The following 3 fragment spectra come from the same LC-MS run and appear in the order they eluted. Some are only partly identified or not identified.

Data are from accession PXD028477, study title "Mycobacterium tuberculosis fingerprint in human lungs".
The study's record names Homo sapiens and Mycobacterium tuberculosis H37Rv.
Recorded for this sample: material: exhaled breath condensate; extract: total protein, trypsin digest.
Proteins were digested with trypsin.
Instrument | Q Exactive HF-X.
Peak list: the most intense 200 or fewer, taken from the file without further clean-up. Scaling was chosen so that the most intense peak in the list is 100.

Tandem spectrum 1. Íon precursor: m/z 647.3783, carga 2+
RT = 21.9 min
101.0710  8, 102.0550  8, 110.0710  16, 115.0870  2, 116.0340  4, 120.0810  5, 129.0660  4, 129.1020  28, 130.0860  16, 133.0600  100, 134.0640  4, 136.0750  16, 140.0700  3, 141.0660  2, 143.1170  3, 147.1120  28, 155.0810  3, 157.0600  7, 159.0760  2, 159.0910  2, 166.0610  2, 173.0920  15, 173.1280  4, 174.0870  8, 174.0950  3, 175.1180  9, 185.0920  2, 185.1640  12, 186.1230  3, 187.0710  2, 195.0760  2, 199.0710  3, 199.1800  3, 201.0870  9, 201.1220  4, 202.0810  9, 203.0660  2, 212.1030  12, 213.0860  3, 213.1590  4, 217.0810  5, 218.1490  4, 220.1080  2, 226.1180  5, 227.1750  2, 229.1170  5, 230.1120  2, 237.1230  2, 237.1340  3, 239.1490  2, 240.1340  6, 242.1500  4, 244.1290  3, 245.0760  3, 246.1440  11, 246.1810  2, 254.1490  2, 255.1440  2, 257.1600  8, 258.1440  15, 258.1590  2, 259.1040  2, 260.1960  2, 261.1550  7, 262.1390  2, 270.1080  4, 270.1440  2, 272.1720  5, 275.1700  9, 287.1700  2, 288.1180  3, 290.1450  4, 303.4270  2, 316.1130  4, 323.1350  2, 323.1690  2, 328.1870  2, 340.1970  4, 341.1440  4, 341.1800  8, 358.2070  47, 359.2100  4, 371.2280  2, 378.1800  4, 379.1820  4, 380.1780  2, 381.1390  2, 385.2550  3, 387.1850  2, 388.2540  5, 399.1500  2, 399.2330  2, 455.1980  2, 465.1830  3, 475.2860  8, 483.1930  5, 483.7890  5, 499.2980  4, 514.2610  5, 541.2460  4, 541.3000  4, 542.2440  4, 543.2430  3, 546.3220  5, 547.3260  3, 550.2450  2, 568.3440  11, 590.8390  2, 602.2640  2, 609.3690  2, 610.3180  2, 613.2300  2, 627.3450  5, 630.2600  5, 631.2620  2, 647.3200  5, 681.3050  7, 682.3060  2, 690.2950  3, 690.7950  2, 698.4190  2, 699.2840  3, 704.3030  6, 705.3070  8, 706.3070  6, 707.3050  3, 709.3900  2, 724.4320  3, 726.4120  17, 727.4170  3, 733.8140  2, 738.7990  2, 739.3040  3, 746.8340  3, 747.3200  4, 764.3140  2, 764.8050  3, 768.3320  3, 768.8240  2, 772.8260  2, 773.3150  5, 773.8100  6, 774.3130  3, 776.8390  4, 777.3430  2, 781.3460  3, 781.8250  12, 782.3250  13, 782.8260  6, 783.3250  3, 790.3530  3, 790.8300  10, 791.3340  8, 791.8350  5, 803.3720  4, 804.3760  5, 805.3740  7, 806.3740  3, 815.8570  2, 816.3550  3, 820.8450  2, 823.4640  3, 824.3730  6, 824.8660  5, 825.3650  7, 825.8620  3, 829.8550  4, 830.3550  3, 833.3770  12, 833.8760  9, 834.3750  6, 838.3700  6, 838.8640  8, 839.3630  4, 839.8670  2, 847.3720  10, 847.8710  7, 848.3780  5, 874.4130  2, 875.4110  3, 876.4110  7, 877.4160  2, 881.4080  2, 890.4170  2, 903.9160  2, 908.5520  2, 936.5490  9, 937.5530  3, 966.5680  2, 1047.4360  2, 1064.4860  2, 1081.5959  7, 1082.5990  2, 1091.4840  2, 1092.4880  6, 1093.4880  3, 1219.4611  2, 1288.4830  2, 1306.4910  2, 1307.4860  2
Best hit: LVDGK[+57.0215]GVPIPNK
Confidence in the match: 0.70
Interpreted peaks:
129.10  y1-H2O
130.09  y1-NH3
147.11  y1
185.16  a2
213.16  b2
244.13  y2-NH3
254.15  internal-GVP
261.16  y2
328.19  b3
340.20  y3-H2O
341.18  y3-NH3
358.21  y3
359.21  y3 M+1
399.23  internal-GK[+57.0215]GV
483.79  y9^2+
541.30  y10^2+
568.34  y5
590.84  y11^2+
610.32  b6-NH3
627.35  b6
698.42  a7
709.39  b7-NH3
724.43  y7
726.41  b7
727.42  b7 M+1
823.46  b8
908.55  a9
936.55  b9
937.55  b9 M+1
966.57  y9
1081.60  y10
1082.60  y10 M+1

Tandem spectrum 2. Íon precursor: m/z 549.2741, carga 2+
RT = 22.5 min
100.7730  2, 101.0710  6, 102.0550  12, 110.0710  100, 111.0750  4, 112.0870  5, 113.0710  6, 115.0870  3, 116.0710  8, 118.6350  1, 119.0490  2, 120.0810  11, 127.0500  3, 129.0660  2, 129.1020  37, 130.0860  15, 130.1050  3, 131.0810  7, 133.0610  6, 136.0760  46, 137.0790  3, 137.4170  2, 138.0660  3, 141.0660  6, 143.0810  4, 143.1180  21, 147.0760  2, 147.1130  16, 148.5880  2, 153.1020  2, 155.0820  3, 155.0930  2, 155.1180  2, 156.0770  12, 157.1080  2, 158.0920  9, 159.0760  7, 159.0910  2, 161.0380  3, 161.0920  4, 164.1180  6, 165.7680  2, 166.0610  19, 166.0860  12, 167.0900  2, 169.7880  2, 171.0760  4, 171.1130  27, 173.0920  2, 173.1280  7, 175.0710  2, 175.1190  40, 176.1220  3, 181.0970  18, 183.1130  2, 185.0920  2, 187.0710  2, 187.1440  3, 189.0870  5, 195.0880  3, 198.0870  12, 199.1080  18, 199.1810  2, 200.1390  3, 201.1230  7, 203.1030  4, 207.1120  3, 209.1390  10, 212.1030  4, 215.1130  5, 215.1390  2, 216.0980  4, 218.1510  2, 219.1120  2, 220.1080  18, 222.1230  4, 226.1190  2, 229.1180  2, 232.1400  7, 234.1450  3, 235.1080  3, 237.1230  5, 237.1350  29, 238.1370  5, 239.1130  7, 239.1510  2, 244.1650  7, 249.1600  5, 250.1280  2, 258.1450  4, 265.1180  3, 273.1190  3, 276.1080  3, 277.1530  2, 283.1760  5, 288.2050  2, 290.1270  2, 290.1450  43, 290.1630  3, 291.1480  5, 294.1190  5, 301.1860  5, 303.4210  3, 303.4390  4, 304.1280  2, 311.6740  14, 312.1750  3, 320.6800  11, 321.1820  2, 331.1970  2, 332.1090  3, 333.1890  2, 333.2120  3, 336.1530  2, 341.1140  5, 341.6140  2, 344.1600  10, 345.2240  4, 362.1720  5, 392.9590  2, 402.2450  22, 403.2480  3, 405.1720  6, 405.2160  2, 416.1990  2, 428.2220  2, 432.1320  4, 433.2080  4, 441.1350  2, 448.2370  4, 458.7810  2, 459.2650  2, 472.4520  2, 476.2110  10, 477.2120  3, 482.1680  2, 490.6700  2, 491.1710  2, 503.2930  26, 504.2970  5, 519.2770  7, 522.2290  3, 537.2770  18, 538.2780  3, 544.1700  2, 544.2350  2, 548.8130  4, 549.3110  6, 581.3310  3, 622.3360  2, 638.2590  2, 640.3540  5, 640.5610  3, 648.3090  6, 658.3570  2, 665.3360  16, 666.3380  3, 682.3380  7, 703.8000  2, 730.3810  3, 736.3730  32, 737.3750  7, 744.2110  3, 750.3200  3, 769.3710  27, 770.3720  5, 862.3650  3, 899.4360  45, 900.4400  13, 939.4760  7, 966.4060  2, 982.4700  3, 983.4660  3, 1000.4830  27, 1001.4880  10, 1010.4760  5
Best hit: PTYAQGFTGR
Confidence in the match: 0.99
Interpreted peaks:
101.07  imm. Q
112.09  imm. R-NH3
120.08  imm. F
136.08  imm. Y
137.08  imm. Y M+1
157.11  y1-H2O
158.09  y1-NH3
171.11  a2
175.12  y1
176.12  y1 M+1
181.10  b2-H2O
199.11  b2
215.11  y2-NH3
232.14  y2
333.19  y3
336.15  internal-TYA
344.16  b3-H2O
362.17  b3
405.22  a4
433.21  b4
537.28  y5
538.28  y5 M+1
544.24  b5-NH3
648.31  y6-NH3
665.34  y6
666.34  y6 M+1
736.37  y7
737.38  y7 M+1
899.44  y8
900.44  y8 M+1
982.47  y9-H2O
983.47  y9-NH3
1000.48  y9
1001.49  y9 M+1

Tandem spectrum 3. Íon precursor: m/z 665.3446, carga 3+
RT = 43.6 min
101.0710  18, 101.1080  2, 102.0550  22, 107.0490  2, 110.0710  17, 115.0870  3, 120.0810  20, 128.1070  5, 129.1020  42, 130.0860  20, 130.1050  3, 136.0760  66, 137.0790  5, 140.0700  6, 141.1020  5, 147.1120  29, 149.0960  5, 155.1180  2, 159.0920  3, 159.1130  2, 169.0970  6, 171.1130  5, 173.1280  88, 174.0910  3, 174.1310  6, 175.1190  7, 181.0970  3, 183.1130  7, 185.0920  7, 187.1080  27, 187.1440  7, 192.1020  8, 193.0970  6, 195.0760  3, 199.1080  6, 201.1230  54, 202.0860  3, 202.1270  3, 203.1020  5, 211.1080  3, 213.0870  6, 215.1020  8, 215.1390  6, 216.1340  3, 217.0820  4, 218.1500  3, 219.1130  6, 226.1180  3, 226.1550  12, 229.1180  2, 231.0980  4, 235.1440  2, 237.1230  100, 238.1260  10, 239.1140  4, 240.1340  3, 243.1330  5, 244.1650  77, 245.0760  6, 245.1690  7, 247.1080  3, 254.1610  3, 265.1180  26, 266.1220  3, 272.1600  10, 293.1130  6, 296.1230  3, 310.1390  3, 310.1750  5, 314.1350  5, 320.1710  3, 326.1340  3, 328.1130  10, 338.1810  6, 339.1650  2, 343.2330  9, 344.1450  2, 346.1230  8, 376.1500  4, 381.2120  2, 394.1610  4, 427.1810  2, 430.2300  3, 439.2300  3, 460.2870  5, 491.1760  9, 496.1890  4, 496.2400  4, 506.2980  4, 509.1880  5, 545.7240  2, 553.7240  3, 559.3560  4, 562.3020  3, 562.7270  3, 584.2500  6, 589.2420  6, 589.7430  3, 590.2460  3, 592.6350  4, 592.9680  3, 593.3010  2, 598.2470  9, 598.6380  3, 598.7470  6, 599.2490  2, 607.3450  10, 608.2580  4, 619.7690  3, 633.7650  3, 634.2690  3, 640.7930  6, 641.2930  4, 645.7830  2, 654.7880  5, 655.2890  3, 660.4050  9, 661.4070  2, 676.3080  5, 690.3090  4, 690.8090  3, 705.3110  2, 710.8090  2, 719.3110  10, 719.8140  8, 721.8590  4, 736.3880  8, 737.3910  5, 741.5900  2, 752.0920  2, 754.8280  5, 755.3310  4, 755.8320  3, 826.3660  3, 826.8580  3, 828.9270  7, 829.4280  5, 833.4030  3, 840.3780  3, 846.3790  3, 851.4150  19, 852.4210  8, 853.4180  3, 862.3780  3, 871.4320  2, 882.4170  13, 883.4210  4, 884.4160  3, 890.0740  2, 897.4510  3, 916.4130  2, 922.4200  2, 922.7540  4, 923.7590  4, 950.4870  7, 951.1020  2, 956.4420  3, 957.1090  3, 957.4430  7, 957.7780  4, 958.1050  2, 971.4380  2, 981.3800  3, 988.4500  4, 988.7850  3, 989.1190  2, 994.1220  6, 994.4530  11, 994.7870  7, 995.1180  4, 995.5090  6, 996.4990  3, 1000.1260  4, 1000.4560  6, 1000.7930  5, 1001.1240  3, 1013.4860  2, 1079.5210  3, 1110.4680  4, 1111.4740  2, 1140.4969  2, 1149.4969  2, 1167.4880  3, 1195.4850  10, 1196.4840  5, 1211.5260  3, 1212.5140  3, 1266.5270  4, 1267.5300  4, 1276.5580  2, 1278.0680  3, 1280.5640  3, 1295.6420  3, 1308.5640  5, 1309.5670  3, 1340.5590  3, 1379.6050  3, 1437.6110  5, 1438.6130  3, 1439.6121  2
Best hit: SLHTLFGDKLC[+119.0041]TVATLR
Confidence in the match: 0.75
Interpreted peaks:
101.11  imm. K
110.07  imm. H
120.08  imm. F
173.13  a2
174.13  a2 M+1
175.12  y1
183.11  b2-H2O
201.12  b2
202.13  b2 M+1
272.16  internal-TVA
320.17  b3-H2O
338.18  b3
439.23  b4
460.29  y4
559.36  y5
562.30  y9^2+
598.64  y15^3+
660.41  y6
661.41  y6 M+1
721.86  y12^2+
828.93  y14^2+
829.43  y14^2+ M+1
871.43  b8
882.42  y7
883.42  y7 M+1
897.45  y15^2+
995.51  y8
1295.64  y11